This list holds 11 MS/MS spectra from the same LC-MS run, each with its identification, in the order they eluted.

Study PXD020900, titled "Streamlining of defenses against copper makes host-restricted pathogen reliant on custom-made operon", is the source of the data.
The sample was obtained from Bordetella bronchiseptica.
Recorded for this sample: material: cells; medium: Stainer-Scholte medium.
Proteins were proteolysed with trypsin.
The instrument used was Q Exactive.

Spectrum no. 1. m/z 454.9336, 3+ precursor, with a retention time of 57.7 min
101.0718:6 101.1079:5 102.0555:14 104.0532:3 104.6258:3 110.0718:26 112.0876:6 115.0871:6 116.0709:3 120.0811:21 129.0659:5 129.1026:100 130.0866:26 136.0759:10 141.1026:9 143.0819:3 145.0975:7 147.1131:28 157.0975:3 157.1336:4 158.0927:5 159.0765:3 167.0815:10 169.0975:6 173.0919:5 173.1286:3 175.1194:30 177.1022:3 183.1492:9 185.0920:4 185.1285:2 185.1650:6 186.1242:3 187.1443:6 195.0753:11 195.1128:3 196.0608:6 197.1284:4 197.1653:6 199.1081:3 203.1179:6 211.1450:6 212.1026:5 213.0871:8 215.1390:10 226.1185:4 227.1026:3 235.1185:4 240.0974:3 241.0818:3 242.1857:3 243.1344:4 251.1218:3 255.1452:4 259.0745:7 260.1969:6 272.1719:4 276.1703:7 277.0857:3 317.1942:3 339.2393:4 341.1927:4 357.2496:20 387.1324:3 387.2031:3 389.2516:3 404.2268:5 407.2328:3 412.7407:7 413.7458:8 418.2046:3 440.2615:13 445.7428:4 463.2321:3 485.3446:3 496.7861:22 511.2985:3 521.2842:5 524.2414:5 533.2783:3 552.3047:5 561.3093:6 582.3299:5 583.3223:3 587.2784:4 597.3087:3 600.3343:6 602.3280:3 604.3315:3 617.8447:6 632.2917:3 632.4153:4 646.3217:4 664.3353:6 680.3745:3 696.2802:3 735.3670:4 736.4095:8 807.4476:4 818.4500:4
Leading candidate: KLEPAPLARPDR
Estimated probability: 0.90
Competing matches: none close
What each peak is: y1+ (175.1194), y3+ (387.2031), y7++ (412.7407), y9++ (496.7861), y10++ (561.3093), y11++ (617.8447), b2+ (242.1857), y1-NH3+ (158.0927), y5-NH3+ (597.3087), y7-NH3+ (807.4476), y7-NH3++ (404.2268), y10-H2O++ (552.3047), a1+ (101.1079), imm. E (102.0555), imm. R-NH3 (112.0876)

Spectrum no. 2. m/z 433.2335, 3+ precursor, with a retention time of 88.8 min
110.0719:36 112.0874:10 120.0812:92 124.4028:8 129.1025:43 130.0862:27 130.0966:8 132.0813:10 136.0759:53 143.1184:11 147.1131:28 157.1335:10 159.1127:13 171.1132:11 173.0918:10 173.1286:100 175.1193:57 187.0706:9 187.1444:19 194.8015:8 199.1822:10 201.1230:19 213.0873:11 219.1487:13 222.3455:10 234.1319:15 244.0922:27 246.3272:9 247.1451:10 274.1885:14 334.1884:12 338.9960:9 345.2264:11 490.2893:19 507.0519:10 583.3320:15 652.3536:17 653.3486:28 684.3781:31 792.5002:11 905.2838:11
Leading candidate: SIADGAVTTHLGR
Estimated probability: 0.90
Competing matches: none close
What each peak is: y1+ (175.1193), y3+ (345.2264), y5+ (583.3320), y6+ (684.3781), b2+ (201.1230), a2+ (173.1286), internal-ADG (244.0922), imm. H (110.0719), imm. R-NH3 (112.0874)

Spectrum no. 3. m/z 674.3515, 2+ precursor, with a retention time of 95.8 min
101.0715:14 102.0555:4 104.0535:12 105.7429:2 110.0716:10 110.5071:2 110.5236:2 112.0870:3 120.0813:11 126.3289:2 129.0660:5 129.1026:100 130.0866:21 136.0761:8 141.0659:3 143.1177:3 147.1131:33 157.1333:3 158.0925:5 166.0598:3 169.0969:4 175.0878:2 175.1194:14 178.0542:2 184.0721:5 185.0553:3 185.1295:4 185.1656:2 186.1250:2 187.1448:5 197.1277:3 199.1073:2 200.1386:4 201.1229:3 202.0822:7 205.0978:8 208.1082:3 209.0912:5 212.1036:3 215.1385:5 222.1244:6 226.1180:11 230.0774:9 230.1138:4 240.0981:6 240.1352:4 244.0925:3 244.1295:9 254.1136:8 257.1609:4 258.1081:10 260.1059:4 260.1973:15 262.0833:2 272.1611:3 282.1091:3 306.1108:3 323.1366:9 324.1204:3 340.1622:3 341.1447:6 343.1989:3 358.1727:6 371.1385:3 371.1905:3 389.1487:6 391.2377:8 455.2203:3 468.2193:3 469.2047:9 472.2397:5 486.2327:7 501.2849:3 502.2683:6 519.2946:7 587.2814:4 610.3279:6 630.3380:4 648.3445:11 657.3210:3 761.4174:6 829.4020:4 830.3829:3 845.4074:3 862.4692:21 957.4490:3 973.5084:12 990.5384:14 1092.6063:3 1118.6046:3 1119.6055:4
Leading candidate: NDKQTIEQMLK
Estimated probability: 0.99
Competing matches: none close
What each peak is: y1+ (147.1131), y2+ (260.1973), y3+ (391.2377), y4+ (519.2946), y5+ (648.3445), y6+ (761.4174), y7+ (862.4692), y8+ (990.5384), y9+ (1118.6046), b2+ (230.0774), b3+ (358.1727), b4+ (486.2327), b5+ (587.2814), b7+ (829.4020), b8+ (957.4490), y1-H2O+ (129.1026), y1-NH3+ (130.0866), y4-H2O+ (501.2849), y4-NH3+ (502.2683), y5-H2O+ (630.3380), y8-NH3+ (973.5084), b3-H2O+ (340.1622), b3-NH3+ (341.1447), b4-H2O+ (468.2193), b4-NH3+ (469.2047), a2+ (202.0822), internal-QTI (343.1989), internal-EQM-H2O (371.1385), internal-IEQ (371.1905), internal-EQM (389.1487), internal-QTIE (472.2397), imm. Q (101.0715), imm. E (102.0555), imm. M (104.0535), y9+ M+1 (1119.6055)

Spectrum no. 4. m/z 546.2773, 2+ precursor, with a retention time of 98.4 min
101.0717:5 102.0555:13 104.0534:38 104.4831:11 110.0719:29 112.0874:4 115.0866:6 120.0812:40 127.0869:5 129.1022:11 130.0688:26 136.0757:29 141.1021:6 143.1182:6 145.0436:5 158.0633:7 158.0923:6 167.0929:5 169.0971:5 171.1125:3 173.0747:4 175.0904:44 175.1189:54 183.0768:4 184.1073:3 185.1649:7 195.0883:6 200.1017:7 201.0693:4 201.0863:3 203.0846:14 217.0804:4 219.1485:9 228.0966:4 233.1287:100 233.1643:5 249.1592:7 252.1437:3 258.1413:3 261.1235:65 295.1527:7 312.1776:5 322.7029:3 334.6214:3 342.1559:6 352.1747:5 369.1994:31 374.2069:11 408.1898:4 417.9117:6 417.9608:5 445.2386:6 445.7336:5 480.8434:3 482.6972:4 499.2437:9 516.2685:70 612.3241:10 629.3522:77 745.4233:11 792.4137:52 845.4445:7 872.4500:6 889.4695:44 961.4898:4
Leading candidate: MAPYIFGHR
Estimated probability: 0.99
Competing matches: none close
What each peak is: y1+ (175.1189), y2+ (312.1776), y3+ (369.1994), y4+ (516.2685), y5+ (629.3522), y6+ (792.4137), y7+ (889.4695), y7++ (445.2386), b2+ (203.0846), y1-NH3+ (158.0923), y2-NH3+ (295.1527), y3-NH3+ (352.1747), y4-NH3+ (499.2437), y5-NH3+ (612.3241), y7-NH3+ (872.4500), a2+ (175.0904), internal-AP-CO (141.1021), internal-GH-CO (167.0929), internal-AP (169.0971), internal-GH (195.0883), internal-PY-CO (233.1287), internal-PY (261.1235), internal-FGH (342.1559), internal-PYI (374.2069), imm. M (104.0534), imm. H (110.0719), imm. R-NH3 (112.0874), imm. F (120.0812), imm. Y (136.0757)

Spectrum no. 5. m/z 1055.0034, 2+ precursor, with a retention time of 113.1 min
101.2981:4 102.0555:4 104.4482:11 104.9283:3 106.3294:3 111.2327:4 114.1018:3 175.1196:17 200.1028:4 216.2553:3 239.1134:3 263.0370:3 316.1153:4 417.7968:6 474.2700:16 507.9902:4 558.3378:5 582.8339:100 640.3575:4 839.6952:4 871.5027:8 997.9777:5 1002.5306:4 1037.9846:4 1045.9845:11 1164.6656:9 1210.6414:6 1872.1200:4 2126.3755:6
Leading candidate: DAEANAEEDHRLAELAQAR
Estimated probability: 0.90
Competing matches: none close
What each peak is: y1+ (175.1196), y5+ (558.3378), y8+ (871.5027), y10+ (1164.6656), y10++ (582.8339), b3+ (316.1153), internal-AQ (200.1028), imm. E (102.0555)

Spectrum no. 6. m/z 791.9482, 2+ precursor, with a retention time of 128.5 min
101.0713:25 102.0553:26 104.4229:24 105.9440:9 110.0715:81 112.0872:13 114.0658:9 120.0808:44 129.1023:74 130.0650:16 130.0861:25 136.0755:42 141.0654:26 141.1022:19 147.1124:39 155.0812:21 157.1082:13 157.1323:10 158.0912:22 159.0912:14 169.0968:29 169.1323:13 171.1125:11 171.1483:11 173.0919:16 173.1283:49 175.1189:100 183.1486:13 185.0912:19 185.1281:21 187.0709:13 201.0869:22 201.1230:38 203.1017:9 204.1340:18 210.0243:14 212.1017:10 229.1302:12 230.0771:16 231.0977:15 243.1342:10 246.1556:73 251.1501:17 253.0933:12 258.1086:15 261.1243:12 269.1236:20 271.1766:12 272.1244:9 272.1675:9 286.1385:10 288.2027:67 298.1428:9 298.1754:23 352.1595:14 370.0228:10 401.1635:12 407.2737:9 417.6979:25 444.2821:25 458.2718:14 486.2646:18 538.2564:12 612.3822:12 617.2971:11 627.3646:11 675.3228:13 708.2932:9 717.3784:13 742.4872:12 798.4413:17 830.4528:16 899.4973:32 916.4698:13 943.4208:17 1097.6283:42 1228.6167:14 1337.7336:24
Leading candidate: TVERPAVISAIAEAR
Estimated probability: 0.90
Competing matches: none close
What each peak is: y1+ (175.1189), y2+ (246.1556), y7+ (717.3784), y11+ (1097.6283), y12++ (627.3646), b2+ (201.1230), b4+ (486.2646), b13+ (1337.7336), y1-H2O+ (157.1082), y1-NH3+ (158.0912), y2-NH3+ (229.1302), a2+ (173.1283), a4+ (458.2718), internal-AEA (272.1244), imm. E (102.0553), imm. R-NH3 (112.0872)

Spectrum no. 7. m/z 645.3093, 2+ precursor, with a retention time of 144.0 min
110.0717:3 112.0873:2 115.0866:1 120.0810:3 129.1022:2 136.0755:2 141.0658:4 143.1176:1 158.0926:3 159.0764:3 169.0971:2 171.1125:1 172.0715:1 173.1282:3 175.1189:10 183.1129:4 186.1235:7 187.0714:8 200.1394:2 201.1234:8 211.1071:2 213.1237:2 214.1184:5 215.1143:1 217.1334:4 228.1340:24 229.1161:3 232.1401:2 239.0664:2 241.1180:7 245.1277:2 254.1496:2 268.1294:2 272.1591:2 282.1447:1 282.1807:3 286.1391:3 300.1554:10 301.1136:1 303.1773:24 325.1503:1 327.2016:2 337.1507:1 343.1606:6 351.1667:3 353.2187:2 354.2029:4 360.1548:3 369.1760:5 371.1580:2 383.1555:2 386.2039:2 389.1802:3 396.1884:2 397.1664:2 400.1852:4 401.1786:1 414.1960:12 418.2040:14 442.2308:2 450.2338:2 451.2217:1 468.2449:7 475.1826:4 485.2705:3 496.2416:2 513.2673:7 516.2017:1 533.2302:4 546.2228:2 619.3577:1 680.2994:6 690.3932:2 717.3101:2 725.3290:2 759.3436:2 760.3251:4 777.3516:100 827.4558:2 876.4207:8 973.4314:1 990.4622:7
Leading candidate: ADLNVPFDDAGR
Estimated probability: 0.99
Competing matches: none close
What each peak is: y1+ (175.1189), y2+ (232.1401), y3+ (303.1773), y4+ (418.2040), y5+ (533.2302), y6+ (680.2994), y7+ (777.3516), y7++ (389.1802), y8+ (876.4207), y9+ (990.4622), b2+ (187.0714), b3+ (300.1554), b4+ (414.1960), b5+ (513.2673), y1-NH3+ (158.0926), y2-NH3+ (215.1143), y4-NH3+ (401.1786), y5-NH3+ (516.2017), y7-H2O+ (759.3436), y7-NH3+ (760.3251), y9-NH3+ (973.4314), b3-H2O+ (282.1447), b4-H2O+ (396.1884), b5-NH3+ (496.2416), a2+ (159.0764), a3+ (272.1591), a4+ (386.2039), a5+ (485.2705), internal-NV-CO (186.1235), internal-LN-CO (200.1394), internal-DL-CO (201.1234), internal-NV (214.1184), internal-PF-CO (217.1334), internal-LN (228.1340), internal-DL (229.1161), internal-PF (245.1277), internal-LNV (327.2016), internal-DLN (343.1606), internal-PFD (360.1548), internal-DLNV (442.2308), internal-PFDD (475.1826), internal-PFDDA (546.2228), imm. R-NH3 (112.0873), imm. F (120.0810)

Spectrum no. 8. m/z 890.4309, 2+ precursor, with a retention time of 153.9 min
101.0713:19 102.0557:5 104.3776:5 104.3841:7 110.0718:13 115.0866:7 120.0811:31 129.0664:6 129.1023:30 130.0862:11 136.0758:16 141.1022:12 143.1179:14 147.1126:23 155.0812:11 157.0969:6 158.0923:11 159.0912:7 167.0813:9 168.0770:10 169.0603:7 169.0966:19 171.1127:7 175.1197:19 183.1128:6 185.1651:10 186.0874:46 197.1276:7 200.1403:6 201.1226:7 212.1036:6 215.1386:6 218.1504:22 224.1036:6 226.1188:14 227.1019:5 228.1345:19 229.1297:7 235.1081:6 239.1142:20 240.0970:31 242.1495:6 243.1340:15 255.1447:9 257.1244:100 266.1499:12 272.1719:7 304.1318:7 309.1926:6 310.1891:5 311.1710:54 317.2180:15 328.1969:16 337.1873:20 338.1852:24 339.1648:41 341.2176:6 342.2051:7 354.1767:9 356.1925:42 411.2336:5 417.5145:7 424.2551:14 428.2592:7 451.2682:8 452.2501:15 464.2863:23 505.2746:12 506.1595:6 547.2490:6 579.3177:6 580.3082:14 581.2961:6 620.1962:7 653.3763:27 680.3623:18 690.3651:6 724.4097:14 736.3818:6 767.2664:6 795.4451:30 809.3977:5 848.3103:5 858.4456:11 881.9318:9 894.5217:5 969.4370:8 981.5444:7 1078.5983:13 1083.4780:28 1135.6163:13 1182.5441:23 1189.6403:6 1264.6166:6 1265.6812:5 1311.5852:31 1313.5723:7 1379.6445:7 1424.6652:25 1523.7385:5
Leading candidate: QGAVIEVNC(+57.02)ETDFVAK
Estimated probability: 0.99
Competing matches: none close
What each peak is: y1+ (147.1126), y2+ (218.1504), y3+ (317.2180), y4+ (464.2863), y5+ (579.3177), y6+ (680.3623), y7+ (809.3977), y8+ (969.4370), y9+ (1083.4780), y10+ (1182.5441), y11+ (1311.5852), y12+ (1424.6652), y13+ (1523.7385), b2+ (186.0874), b3+ (257.1244), b4+ (356.1925), y1-H2O+ (129.1023), y1-NH3+ (130.0862), y2-H2O+ (200.1403), y2-NH3+ (201.1226), b2-H2O+ (168.0770), b2-NH3+ (169.0603), b3-H2O+ (239.1142), b3-NH3+ (240.0970), b4-H2O+ (338.1852), b4-NH3+ (339.1648), b5-H2O+ (451.2682), b5-NH3+ (452.2501), b6-H2O+ (580.3082), b6-NH3+ (581.2961), a1+ (101.0713), a2+ (158.0923), a3+ (229.1297), a4+ (328.1969), internal-GA (129.0664), internal-AV-CO (143.1179), internal-AV (171.1127), internal-IE-CO (215.1386), internal-GAV (228.1345), internal-IE (243.1340), internal-GAVI (341.2176), imm. E (102.0557), imm. F (120.0811)

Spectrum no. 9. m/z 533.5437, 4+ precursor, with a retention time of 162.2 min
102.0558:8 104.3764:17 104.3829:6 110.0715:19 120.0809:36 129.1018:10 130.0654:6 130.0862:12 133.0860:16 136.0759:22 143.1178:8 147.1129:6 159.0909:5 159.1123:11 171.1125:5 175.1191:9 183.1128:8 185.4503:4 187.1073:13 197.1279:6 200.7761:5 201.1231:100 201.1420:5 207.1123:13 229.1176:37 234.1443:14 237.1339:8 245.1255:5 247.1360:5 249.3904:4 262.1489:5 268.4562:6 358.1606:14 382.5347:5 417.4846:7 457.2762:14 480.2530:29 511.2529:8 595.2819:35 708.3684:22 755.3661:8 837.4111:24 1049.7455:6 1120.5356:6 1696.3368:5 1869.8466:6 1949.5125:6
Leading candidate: KTNLVSVGLVHVEPFGGYSK
Estimated probability: 0.90
Competing matches: none close
What each peak is: y1+ (147.1129), y2+ (234.1443), y5+ (511.2529), y7+ (755.3661), y10+ (1120.5356), b4+ (457.2762), y1-H2O+ (129.1018), y1-NH3+ (130.0862), imm. E (102.0558), imm. H (110.0715), imm. F (120.0809), imm. Y (136.0759)
Apparently also in the isolation window: DLEIDAFSR, charge 2, m/z 533.26; its peaks: y1+ (175.1191), b2+ (229.1176), y2+ (262.1489), b3+ (358.1606), y4+ (480.2530), y5+ (595.2819), y6+ (708.3684), y7+ (837.4111)

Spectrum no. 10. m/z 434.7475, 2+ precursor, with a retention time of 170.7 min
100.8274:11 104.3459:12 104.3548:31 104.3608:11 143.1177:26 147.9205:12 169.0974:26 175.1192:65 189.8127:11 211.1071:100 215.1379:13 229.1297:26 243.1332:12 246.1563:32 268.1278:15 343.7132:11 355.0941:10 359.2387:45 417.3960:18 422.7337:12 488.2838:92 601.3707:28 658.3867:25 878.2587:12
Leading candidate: (-17.03)-QVLAALDR
Estimated probability: 0.90
Competing matches: none close
What each peak is: y1+ (175.1192), y6+ (658.3867), b2+ (211.1071)

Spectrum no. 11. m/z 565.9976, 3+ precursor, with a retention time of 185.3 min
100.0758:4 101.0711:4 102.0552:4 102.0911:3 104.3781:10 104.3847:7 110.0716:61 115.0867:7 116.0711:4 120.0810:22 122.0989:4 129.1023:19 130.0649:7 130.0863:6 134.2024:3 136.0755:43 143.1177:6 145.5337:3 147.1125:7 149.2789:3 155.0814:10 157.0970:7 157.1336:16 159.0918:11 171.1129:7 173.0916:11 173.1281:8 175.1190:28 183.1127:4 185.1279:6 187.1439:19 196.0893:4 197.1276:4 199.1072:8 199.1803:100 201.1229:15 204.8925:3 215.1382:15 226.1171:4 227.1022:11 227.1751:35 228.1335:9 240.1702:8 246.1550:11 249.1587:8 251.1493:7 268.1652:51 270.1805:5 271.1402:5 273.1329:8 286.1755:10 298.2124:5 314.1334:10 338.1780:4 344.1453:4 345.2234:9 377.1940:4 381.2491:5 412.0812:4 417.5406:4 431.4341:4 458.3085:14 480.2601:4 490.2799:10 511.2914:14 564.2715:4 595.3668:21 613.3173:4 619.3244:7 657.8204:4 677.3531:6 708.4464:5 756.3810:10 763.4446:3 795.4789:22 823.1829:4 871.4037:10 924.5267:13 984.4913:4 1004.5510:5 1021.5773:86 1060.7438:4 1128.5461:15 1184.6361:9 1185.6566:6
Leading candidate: LIATLYPESIHLVAR
Estimated probability: 0.99
Competing matches: none close
What each peak is: y1+ (175.1190), y2+ (246.1550), y3+ (345.2234), y4+ (458.3085), y5+ (595.3668), y6+ (708.4464), y7+ (795.4789), y8+ (924.5267), y9+ (1021.5773), y9++ (511.2914), y10+ (1184.6361), b2+ (227.1751), b3+ (298.2124), y9-NH3+ (1004.5510), b4-H2O+ (381.2491), a2+ (199.1803), internal-VA-CO (143.1177), internal-AT-H2O (155.0814), internal-IA-CO (157.1336), internal-VA (171.1129), internal-AT (173.0916), internal-SI-CO (173.1281), internal-SI-H2O (183.1127), internal-IA (185.1279), internal-TL-CO (187.1439), internal-TL-H2O (197.1276), internal-PE-CO (199.1072), internal-SI (201.1229), internal-TL (215.1382), internal-PE (227.1022), internal-IH (251.1493), internal-IAT-H2O (268.1652), internal-IAT (286.1755), internal-PES (314.1334), imm. E (102.0552), imm. H (110.0716), imm. Y (136.0755)